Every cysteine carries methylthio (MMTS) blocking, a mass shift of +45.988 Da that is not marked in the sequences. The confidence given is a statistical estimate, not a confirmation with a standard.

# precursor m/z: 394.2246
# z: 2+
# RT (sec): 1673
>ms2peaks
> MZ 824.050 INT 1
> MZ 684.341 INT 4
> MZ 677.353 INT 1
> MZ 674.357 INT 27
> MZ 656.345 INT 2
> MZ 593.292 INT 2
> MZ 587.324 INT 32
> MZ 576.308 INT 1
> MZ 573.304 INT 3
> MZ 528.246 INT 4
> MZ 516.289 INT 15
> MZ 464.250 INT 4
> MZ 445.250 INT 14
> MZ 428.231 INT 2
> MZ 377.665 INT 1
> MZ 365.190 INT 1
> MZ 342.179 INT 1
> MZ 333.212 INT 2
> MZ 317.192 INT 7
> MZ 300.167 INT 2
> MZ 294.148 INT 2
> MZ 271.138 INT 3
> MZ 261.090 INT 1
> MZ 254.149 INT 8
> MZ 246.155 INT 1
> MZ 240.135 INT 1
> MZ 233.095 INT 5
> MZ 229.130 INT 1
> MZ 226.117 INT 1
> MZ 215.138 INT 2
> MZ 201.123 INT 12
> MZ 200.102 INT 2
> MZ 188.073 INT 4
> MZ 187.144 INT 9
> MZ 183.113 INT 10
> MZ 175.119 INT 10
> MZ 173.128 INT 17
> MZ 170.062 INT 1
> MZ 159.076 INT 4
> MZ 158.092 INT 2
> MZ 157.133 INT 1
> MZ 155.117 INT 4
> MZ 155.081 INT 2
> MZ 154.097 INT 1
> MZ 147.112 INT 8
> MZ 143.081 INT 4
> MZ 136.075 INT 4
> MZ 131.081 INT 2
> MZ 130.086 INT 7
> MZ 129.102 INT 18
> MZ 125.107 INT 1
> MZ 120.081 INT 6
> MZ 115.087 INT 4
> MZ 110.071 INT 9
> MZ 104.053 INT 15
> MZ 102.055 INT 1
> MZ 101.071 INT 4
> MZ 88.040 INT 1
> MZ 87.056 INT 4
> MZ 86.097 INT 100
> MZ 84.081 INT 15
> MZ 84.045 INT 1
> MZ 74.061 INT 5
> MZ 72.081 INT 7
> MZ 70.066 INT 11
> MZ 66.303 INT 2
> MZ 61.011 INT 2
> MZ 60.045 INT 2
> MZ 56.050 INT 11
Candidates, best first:
1. LSAAQAAR (secure, 99%)
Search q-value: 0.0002
Protein: Serine/threonine-protein phosphatase 2B catalytic subunit A2 (CMP2, P14747)
Location: 110-117
Measured neutral mass: 786.435 Da
Stretches of unproven order: none
Annotation: imm S = 60.05 | imm Q-NH3 = 84.05 | imm L/I = 86.10 | imm Q = 101.07 | AA-CO internal = 115.09 | SA-CO internal = 131.08 | AA internal = 143.08 | y(1)-NH3 = 158.09 | SA internal = 159.08 | a(2) = 173.13 | y(1) = 175.12 | b(2)-H2O = 183.11 | AQ internal = 200.10 | b(2) = 201.12 | y(2)-NH3 = 229.13 | y(2) = 246.16 | b(3)-H2O = 254.15 | AAQ internal = 271.14 | y(3)-NH3 = 300.17 | y(3) = 317.19 | AAQA internal = 342.18 | y(4) = 445.25 | y(5) = 516.29 | y(6) = 587.32 | y(7)-H2O = 656.35 | y(7) = 674.36

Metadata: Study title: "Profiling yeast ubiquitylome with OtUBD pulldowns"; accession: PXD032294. The sample was obtained from Saccharomyces cerevisiae. Yeast grown in YPD to mid-log phase and lysed by cryogrinding with NEM. Lysate was native or urea-denatured, then pulled down with OtUBD or control resin and eluted with glycine pH 2.5. Proteins were MMTS-alkylated, trypsin-digested and analysed by LC-MS/MS on a Q Exactive. Sample conditions: material: whole cell lysate, affinity pulldown eluate; medium: YPD; time: mid-exponential phase. Proteins were cut into peptides with trypsin. Acquisition instrument: Q Exactive.